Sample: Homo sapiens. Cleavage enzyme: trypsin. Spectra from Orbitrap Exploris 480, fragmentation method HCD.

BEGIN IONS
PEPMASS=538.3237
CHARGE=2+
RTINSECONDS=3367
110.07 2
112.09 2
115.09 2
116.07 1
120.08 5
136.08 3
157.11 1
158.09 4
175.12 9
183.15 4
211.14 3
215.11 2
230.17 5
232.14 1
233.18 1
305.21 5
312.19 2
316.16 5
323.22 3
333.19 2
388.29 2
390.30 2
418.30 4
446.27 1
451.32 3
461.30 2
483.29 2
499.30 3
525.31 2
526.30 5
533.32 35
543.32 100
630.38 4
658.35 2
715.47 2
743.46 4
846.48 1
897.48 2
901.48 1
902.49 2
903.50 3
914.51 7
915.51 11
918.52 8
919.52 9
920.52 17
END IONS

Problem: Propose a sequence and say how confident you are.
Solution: {"(+304.21)-LDPITGR": "high, 99%"}

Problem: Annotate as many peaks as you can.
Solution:
ion	m/z
y(5)	543.32
b(2)	533.32
y(1)	175.12
y(5)-NH3	526.30
y(3)-NH3	316.16
whole tag	305.21
y(1)-NH3	158.09
b(4)	743.46
b(1)	418.30
b(3)	630.38
internal-PI-CO	183.15
internal-PI	211.14
internal-PIT	312.19
y(5)-H2O	525.31
a(1)	390.30
y(3)	333.19
y(2)-NH3	215.11
y(6)	658.35
a(4)	715.47
R-NH3 immonium	112.09
y(2)	232.14
y(4)	446.27
y(1)-H2O	157.11